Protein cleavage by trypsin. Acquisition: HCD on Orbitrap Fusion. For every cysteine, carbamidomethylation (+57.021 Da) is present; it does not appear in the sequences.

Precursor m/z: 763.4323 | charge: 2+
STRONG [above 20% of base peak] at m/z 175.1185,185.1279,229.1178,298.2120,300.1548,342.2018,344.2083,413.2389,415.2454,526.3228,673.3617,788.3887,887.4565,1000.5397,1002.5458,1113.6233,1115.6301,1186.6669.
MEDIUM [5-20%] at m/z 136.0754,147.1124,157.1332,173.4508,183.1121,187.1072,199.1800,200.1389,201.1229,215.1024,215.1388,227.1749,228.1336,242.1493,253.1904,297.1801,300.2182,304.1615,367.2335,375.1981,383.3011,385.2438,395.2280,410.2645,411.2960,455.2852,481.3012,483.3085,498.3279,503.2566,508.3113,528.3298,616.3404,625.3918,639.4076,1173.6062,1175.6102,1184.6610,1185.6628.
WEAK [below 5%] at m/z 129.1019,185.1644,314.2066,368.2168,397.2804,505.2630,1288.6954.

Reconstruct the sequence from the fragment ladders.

From precursor m/z 763.4323 and charge 2+, the neutral mass comes to 1524.850 Da.

Reading from the C-terminal end, the y series starts at water plus a proton (19.018):
y1 175.1185: +156.1007 = R
y2 304.1615: +129.0430 = E
y3 375.1981: +71.0366 = A
y4 503.2566: +128.0585 = Q
y5 616.3404: +113.0838 = L/I
y6 673.3617: +57.0213 = G
y7 788.3887: +115.0270 = D
y8 887.4565: +99.0678 = V
y9 1000.5397: +113.0832 = L/I
y10 1113.6233: +113.0836 = L/I
y11 1184.6610: +71.0377 = A
Gap between the last y ion and the whole peptide (MH+): 341.20 = a gap, left open

b series, N-terminal end first, starting from the mass of a proton (1.007):
b2 229.1178: +228.1105 = possibly D + L/I, or E + V, or M + P
b3 342.2018: +113.0840 = L/I
b4 413.2389: +71.0371 = A
b5 526.3228: +113.0839 = L/I
b6 639.4076: +113.0848 = L/I

Combined: <228.1105>LALLVDGLQAER. These steps give only the mass of each gap. L stands for leucine or isoleucine, which have the same mass.

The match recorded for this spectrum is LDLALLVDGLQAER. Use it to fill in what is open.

228.1105 Da is LD, whose residues add up to 228.111.
Total: 1524.851 Da calculated, 1524.850 Da from the precursor.

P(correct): 0.99
Interpreted peaks: y1 at 175.1185, y2 at 304.1615, y3 at 375.1981, y4 at 503.2566, y5 at 616.3404, y6 at 673.3617, y7 at 788.3887, y8 at 887.4565, y9 at 1000.5397, y10 at 1113.6233, y11 at 1184.6610, b2 at 229.1178, b3 at 342.2018, b4 at 413.2389, b5 at 526.3228, b6 at 639.4076, b4-H2O at 395.2280, b5-H2O at 508.3113, a2 at 201.1229, a3 at 314.2066, a4 at 385.2438, a5 at 498.3279, internal-LA-CO at 157.1332, internal-LA at 185.1279, internal-VD-CO at 187.1072, internal-LL-CO at 199.1800, internal-VD at 215.1024, internal-LL at 227.1749, internal-LQ at 242.1493, internal-LAL at 298.2120, internal-DLA at 300.1548, internal-ALLV at 397.2804, internal-LALL at 411.2960, y11 13C at 1185.6628, y11 13C2 at 1186.6669